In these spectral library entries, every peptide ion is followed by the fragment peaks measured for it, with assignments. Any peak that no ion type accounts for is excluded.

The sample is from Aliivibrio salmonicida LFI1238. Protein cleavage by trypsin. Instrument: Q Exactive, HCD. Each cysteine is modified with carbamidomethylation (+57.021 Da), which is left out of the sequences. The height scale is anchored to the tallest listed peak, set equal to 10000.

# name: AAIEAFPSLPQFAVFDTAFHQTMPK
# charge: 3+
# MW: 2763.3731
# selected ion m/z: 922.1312
m/z Intensität Zuordnung
226.154 1928 y_2-H2O
244.165 8276 y_2
256.165 5925 b_3
280.165 5962 int PSL-H2O
298.176 2780 int PSL
314.150 2581 int FPS-H2O
314.171 9078 int AIE
332.161 1862 int FPS
373.186 8402 int PQF
375.205 1797 y_3
385.207 5749 b_4
428.250 1971 a_5
444.224 8442 int PQFA
456.245 5172 b_5
476.253 2158 y_4
543.293 4377 int PQFAV
603.314 2135 b_6
604.313 3150 y_5
741.370 3584 y_6
888.440 3034 y_7
932.955 8919 y_16^2+
959.471 2112 y_8
1060.524 3866 y_9
1081.542 4015 y_19^2+
1082.040 5962 y_19^2+ iso1
1175.549 3525 y_10
1322.618 10000 y_11
1421.688 5378 y_12
1492.724 5875 y_13
1639.791 3985 y_14
1864.902 6091 y_16
Match probability: 99%

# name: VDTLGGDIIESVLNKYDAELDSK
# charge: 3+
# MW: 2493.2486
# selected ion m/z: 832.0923
m/z Intensität Zuordnung
171.113 1213 int LG
187.108 4051 a_2
187.144 8303 int TL-CO
197.128 1498 int TL-H2O
199.071 1468 int DT-H2O
199.180 1358 int II-CO
215.102 10000 b_2
215.139 3186 int TL
217.082 3134 int DT
227.175 1577 int II
228.134 1845 int LN
230.077 1998 int GGD
234.145 7878 y_2
243.134 1391 int IE
286.139 1720 int GDI
298.139 9203 b_3-H2O
316.150 9677 b_3
343.161 5667 int LGGD
349.172 3174 y_3
411.223 2065 b_4-H2O
462.257 2648 y_4
662.335 3875 y_6
741.376 1502 y_13^2+
777.366 2509 y_7
862.440 2276 y_15^2+
940.426 3149 y_8
1033.516 8743 y_19^2+
1068.520 1480 y_9
1090.059 1996 y_20^2+
1182.563 3523 y_10
1295.648 3878 y_11
1481.751 3298 y_13
1610.788 3787 y_14
1723.867 1269 y_15
Match probability: 99%

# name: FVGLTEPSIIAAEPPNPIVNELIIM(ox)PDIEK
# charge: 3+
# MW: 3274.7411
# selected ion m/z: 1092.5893
m/z Intensität Zuordnung
227.103 863 int EP
231.098 853 int TE
243.133 773 int EL
244.093 1135 int NE
247.144 988 b_2
258.144 1737 y_2-H2O
276.155 1460 y_2
280.166 1252 int PSI-H2O
298.176 1958 int PSI
304.165 1602 b_3
309.156 7583 int PPN
310.212 943 int PIV
326.171 1385 int PDI
357.177 1327 int NEL
389.240 1481 y_3
411.261 1262 int PSII
424.255 547 int NPIV
455.214 1074 int PDIE
482.298 834 int PSIIA
518.300 1035 b_5
519.293 3184 int PPNPI
553.298 862 int PIVNE
583.306 957 y_5-H2O
601.319 10000 y_5
618.361 2213 int PPNPIV
629.329 1282 b_6-H2O
647.341 888 b_6
684.357 2664 y_6-CH4SO
748.355 3450 y_6
797.440 1716 y_7-CH4SO
861.441 5811 y_7
910.528 1760 y_8-CH4SO
926.498 1693 b_9-H2O
944.506 1925 b_9
957.505 1043 y_8-NH3
966.015 961 y_17-NH3^2+
974.527 9751 y_8
1023.609 1654 y_9-CH4SO
1087.613 2942 y_9
1216.650 873 y_10
1217.646 923 y_10 iso1
1266.688 1503 y_23^2+
1310.691 1013 b_13-H2O
1328.712 1119 b_13
1330.697 2622 y_11
1365.758 991 y_12-CH4SO
1429.759 1254 y_12
1430.758 1384 y_12 iso1
1575.895 943 y_14-CH4SO
1639.898 1232 y_14
Match probability: 99%

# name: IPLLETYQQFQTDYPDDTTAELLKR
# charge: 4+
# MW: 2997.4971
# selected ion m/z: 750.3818
m/z Intensität Zuordnung
211.144 2529 b_2
213.087 1304 int PD
217.082 1030 int TD
230.113 660 int QT
243.134 614 int LE
257.124 1187 int QQ
276.134 2115 int QF
292.129 1088 int YQ
303.214 1114 y_2
324.228 2488 b_3
327.130 806 int QTD-H2O
328.114 2805 int PDD
345.140 856 int QTD
416.298 1338 y_3
429.161 615 int PDDT
437.312 832 b_4
453.270 2590 int PLLE
523.796 740 y_9^2+
529.382 1975 y_4
554.318 1000 int PLLET
566.355 2009 b_5
581.308 584 y_10^2+
620.830 803 y_11-H2O^2+
629.835 10000 y_11^2+
649.391 1865 b_6-H2O
658.424 1617 y_5
667.402 2864 b_6
711.366 3721 y_12^2+
717.381 971 int PLLETY
729.461 2524 y_6
768.880 855 y_13^2+
812.451 1058 b_7-H2O
819.403 1572 y_14^2+
819.905 1721 y_14^2+ iso1
830.511 1576 y_7
874.428 790 y_15-H2O^2+
874.924 1890 y_15-NH3^2+
931.556 2532 y_8
958.526 1857 b_8
1046.583 2118 y_9
1086.582 1818 b_9
1161.610 2238 y_10
1258.663 8477 y_11
1421.728 926 y_12
1536.755 567 y_13
Match probability: 98%